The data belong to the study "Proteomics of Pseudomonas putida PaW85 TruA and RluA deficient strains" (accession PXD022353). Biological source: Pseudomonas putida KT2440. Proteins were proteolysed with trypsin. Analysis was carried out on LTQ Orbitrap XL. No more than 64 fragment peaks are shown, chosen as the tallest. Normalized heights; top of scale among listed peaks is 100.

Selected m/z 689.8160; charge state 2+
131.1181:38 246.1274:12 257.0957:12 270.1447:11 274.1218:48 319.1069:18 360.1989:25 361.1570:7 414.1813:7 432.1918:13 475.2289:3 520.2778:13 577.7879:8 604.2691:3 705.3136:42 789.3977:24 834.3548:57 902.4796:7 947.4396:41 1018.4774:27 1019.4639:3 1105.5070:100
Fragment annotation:
- 360.1989: y4
- 475.2289: y5 +D
- 604.2691: y6 +E
- 705.3136: y7 +T
- 834.3548: y8 +E
- 947.4396: y9 +L
- 1018.4774: y10 +A
- 1105.5070: y11 +S
- 274.1218: b2 +IC[Carbamidomethyl]
- 361.1570: b3 +S
- 432.1918: b4 +A
- 414.1813: b4-18
- 246.1274: a2
- 319.1069: int. C[Carbamidomethyl]SA
Top candidate: IC[Carbamidomethyl]SALETEDGGAR, probability 0.99
PTMs: carbamidomethylation on C2; Molecular formula: C54H91N17O23S; Monoisotopic mass: 1377.6194 Da; Precursor mass error: -1.4 ppm; Intensity explained: 78%; Bonds covered: 8 of 12; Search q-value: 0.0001; Source protein: Oxygen-dependent coproporphyrinogen-III oxidase (hemF, Q88RQ6); Organism: Pseudomonas putida